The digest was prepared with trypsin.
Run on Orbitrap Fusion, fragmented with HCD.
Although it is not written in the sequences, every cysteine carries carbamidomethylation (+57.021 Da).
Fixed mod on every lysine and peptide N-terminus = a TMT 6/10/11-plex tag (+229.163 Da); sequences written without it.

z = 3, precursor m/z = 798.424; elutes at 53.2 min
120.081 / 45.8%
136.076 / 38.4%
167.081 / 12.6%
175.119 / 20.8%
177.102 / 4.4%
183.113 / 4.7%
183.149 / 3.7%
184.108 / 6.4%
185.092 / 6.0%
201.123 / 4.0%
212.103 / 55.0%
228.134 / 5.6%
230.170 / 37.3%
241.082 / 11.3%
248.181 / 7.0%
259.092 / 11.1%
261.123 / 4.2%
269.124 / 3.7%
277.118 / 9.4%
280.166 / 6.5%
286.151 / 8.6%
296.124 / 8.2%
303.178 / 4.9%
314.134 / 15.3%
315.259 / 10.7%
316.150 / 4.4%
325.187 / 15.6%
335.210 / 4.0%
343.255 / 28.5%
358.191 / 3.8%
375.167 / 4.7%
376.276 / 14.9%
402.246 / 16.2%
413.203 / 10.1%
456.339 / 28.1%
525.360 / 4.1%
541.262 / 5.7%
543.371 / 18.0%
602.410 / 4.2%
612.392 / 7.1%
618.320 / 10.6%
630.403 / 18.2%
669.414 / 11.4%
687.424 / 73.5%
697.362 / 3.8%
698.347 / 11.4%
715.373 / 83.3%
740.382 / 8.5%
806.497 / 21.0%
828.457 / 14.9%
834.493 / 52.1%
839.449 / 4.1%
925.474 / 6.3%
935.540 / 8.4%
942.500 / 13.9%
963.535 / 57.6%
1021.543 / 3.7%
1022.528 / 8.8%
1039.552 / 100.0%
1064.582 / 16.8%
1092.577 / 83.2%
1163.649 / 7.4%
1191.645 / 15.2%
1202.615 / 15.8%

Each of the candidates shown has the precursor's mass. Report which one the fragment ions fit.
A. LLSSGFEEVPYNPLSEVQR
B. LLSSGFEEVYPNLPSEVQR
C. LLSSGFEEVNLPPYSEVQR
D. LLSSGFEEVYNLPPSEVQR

LLSSGFEEVYPNLPSEVQR, candidate B.

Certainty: firm, 99%
Peak assignments: 175.12 [y1], 303.18 [y2], 402.25 [y3], 618.32 [y5], 715.37 [y6], 358.19 [y6 2+], 828.46 [y7], 942.50 [y8], 1039.55 [y9], 1202.62 [y10], 343.26 [b1], 456.34 [b2], 543.37 [b3], 630.40 [b4], 687.42 [b5], 834.49 [b6], 963.54 [b7], 1092.58 [b8], 1191.65 [b9], 286.15 [y2-NH3], 697.36 [y6-H2O], 698.35 [y6-NH3], 925.47 [y8-NH3], 1021.54 [y9-H2O], 1022.53 [y9-NH3], 525.36 [b3-H2O], 612.39 [b4-H2O], 669.41 [b5-H2O], 315.26 [a1], 602.41 [a4], 806.50 [a6], 935.54 [a7], 1064.58 [a8], 1163.65 [a9], 167.08 [int. PS-H2O], 183.11 [int. LS-H2O], 184.11 [int. PN-CO], 185.09 [int. PS], 201.12 [int. LS], 212.10 [int. PN], 228.13 [int. NL], 241.08 [int. EE-H2O], 259.09 [int. EE], 261.12 [int. YP], 277.12 [int. FE], 296.12 [int. PSE-H2O], 314.13 [int. PSE], 316.15 [int. SEV], 325.19 [int. PNL], 375.17 [int. YPN], 413.20 [int. PSEV], 541.26 [int. PSEVQ], 120.08 [immonium F], 136.08 [immonium Y], 230.17 [whole tag]